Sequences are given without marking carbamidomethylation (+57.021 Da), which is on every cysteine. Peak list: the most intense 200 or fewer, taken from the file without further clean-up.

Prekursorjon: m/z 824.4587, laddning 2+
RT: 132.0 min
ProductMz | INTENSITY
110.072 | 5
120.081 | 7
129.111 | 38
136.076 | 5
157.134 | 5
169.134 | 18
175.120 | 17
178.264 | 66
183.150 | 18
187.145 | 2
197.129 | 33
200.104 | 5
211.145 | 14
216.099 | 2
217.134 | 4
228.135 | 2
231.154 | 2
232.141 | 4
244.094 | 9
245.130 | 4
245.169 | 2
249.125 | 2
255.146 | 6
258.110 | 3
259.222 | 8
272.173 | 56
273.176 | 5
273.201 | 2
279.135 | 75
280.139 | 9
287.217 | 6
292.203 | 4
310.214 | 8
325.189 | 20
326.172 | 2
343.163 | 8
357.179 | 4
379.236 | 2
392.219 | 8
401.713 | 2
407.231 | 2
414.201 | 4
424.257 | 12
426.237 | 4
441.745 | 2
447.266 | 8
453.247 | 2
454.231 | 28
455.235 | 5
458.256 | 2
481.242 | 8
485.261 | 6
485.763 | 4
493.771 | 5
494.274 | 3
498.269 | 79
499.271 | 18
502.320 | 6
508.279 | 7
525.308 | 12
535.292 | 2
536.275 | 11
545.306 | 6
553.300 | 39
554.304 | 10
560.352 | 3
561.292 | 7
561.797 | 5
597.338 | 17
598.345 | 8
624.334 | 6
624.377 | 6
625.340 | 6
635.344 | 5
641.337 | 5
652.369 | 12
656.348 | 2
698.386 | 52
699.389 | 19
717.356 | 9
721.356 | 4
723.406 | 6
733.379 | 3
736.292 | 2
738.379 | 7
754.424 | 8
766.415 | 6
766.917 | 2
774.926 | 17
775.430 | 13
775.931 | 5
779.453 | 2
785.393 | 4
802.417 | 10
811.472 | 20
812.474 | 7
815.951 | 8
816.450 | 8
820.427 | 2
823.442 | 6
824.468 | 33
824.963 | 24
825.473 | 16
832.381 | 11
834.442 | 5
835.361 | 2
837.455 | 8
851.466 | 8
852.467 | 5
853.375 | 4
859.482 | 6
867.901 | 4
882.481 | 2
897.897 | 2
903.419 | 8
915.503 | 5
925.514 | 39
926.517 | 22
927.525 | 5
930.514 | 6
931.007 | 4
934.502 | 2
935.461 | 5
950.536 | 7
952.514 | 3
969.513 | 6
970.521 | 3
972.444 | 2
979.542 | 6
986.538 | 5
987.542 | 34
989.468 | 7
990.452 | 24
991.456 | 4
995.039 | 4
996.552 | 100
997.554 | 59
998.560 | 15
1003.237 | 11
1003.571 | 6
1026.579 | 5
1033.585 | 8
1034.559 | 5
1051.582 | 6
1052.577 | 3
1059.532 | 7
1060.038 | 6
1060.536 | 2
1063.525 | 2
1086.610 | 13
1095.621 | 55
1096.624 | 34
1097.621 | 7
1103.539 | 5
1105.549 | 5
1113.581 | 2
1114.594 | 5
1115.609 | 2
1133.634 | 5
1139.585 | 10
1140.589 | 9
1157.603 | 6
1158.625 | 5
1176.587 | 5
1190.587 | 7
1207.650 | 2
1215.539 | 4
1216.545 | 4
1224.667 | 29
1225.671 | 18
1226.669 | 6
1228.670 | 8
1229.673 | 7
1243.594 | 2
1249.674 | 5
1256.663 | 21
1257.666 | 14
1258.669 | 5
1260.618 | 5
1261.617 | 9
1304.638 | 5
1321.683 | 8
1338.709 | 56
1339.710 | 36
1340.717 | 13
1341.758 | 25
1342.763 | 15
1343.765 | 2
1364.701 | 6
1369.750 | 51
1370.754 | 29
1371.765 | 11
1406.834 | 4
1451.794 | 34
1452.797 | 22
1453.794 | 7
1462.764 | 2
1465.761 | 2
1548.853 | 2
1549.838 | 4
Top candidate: VPLNQ(+0.98)VANITVPEPR
Confidence: secure, 99%
Modifications: deamidation on Q5
Molecular formula: C73H122N20O23
Theoretical neutral mass: 1646.8992 Da
Error: +2.2 ppm
Explained intensity: 55%
Source protein: Ribosome-recycling factor (frr, Q2K8Y4)
Protein positions: 50-64
Protein's organism: Rhizobium etli
Neutral mass: 1646.903 Da
Labelled peaks: a2+ 169.134 | y1+ 175.120 | PL-CO internal 183.150 | b2+ 197.129 | PL internal 211.145 | NQ(+0.98)-CO internal 216.099 | LN internal 228.135 | NQ(+0.98) internal 244.094 | y2-NH3+ 255.146 | y2+ 272.173 | y2+ isotope 273.176 | b3-H2O+ 292.203 | b3+ 310.214 | PLN internal 325.189 | VPE internal 326.172 | NQ(+0.98)V internal 343.163 | LNQ(+0.98) internal 357.179 | b4-NH3+ 407.231 | NQ(+0.98)VA internal 414.201 | b4+ 424.257 | PLNQ(+0.98) internal 454.231 | PLNQ(+0.98) internal isotope 455.235 | y4-NH3+ 481.242 | y4+ 498.269 | y4+ isotope 499.271 | a5+ 525.308 | b5-H2O+ 535.292 | b5-NH3+ 536.275 | b5+ 553.300 | b5+ isotope 554.304 | y5+ 597.338 | y5+ isotope 598.345 | PLNQ(+0.98)VA internal 624.334 | a6+ 624.377 | b6-NH3+ 635.344 | b6+ 652.369 | y6+ 698.386 | y6+ isotope 699.389 | b7+ 723.406 | y14-NH3++ 766.415 | y14-NH3++ isotope 766.917 | y14++ 774.926 | y14++ isotope 775.430 | y14++ 2nd isotope 775.931 | y7+ 811.472 | y7+ isotope 812.474 | p-NH3++ 815.951 | p-NH3++ isotope 816.450 | b8-NH3+ 820.427 | b8+ 837.455 | y8+ 925.514 | y8+ isotope 926.517 | y8+ 2nd isotope 927.525 | b9+ 950.536 | y9+ 996.552 | y9+ isotope 997.554 | y9+ 2nd isotope 998.560 | b10-NH3+ 1034.559 | b10+ 1051.582 | b10+ isotope 1052.577 | y10+ 1095.621 | y10+ isotope 1096.624 | y10+ 2nd isotope 1097.621 | b11-NH3+ 1133.634 | y11+ 1224.667 | y11+ isotope 1225.671 | y11+ 2nd isotope 1226.669 | y12-NH3+ 1321.683 | y12+ 1338.709 | y12+ isotope 1339.710 | y12+ 2nd isotope 1340.717 | y13+ 1451.794 | y13+ isotope 1452.797 | y13+ 2nd isotope 1453.794 | y14+ 1548.853

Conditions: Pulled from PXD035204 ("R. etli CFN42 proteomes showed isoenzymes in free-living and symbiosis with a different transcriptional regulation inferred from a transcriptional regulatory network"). Species of origin: Rhizobium etli CFN 42. Sample conditions: strain: CFN42; material: bacteroids from root nodules; setting: symbiosis with Phaseolus vulgaris; time: 18 days post-inoculation. The peptides come from proteins digested with trypsin. Setup: LTQ, HCD.